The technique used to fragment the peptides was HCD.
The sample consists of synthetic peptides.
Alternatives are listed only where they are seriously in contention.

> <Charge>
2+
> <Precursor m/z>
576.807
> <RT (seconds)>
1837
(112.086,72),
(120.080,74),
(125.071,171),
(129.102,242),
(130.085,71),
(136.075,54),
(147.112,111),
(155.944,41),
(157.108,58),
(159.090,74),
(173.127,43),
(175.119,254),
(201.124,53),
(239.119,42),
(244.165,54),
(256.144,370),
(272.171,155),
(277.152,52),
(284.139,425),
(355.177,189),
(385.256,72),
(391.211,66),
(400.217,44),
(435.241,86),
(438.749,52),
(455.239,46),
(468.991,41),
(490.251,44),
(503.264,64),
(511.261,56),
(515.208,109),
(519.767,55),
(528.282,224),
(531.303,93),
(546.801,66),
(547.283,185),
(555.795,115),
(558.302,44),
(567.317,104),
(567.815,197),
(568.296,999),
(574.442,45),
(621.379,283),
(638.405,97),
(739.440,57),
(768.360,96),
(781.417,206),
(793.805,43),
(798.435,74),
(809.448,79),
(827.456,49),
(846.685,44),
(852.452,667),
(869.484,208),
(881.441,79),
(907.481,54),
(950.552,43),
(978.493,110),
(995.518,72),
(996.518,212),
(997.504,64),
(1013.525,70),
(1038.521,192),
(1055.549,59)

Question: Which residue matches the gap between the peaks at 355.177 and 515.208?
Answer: Between the peaks lies a gap of 160.031, matching cysteine (C) with carbamidomethylation, for which the residue mass is 160.031.

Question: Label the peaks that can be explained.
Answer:
* 175.119 = y1
* 272.171 = y2
* 385.256 = y3
* 638.405 = y5
* 798.435 = y6
* 869.484 = y7
* 435.241 = y7++
* 1055.549 = y8
* 528.282 = y8++
* 284.139 = b2
* 355.177 = b3
* 515.208 = b4
* 768.360 = b6
* 881.441 = b7
* 978.493 = b8
* 157.108 = y1-H2O
* 621.379 = y5-NH3
* 781.417 = y6-NH3
* 391.211 = y6-NH3++
* 852.452 = y7-NH3
* 1038.521 = y8-NH3
* 519.767 = y8-NH3++
* 256.144 = a2
* 568.296 = prec-NH3++
* 112.086 = Imm-R-NH3
* 159.090 = Imm-W

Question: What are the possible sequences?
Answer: PWAC(+57.02)PRLPR, probability 99%

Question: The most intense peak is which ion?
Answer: At m/z 568.296: prec-NH3++, corresponding to the whole peptide after loss of ammonia.

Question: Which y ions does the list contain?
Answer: y1, y2, y3, y5, y6, y7 and y8.